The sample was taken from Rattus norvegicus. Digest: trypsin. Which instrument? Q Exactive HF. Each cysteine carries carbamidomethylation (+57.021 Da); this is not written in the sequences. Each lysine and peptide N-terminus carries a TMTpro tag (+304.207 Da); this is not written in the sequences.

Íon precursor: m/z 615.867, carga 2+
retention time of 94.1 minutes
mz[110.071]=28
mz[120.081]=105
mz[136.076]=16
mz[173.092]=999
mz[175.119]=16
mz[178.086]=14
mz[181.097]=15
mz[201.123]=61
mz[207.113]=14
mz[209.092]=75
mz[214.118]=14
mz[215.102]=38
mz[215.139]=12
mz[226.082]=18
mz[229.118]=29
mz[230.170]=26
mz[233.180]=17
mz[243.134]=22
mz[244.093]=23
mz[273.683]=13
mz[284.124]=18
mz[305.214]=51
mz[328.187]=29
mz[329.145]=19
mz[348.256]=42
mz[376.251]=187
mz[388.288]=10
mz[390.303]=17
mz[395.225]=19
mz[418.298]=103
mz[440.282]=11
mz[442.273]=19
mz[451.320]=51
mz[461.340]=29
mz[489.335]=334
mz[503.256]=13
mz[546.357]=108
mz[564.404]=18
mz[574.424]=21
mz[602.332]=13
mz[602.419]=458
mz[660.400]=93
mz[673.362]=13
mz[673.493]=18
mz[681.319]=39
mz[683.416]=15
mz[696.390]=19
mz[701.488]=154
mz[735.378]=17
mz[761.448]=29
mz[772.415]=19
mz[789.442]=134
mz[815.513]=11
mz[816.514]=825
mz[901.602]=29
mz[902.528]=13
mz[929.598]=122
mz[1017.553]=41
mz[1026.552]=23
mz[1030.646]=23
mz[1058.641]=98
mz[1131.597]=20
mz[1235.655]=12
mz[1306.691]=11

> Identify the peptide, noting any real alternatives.
AILVDLEPG
Probability: 99%

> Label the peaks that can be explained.
173.092 is y2, 201.123 is internal DL-CO, 215.102 is internal VD, 215.139 is internal LE-CO, 229.118 is internal DL, 243.134 is internal LE, 284.124 is y3-H2O, 305.214 is whole tag, 328.187 is internal LVD, 348.256 is a1, 376.251 is b1, 461.340 is a2, 489.335 is b2, 574.424 is a3, 602.419 is b3, 673.493 is a4, 701.488 is b4, 816.514 is b5, 901.602 is a6, 929.598 is b6, 1030.646 is a7, 1058.641 is b7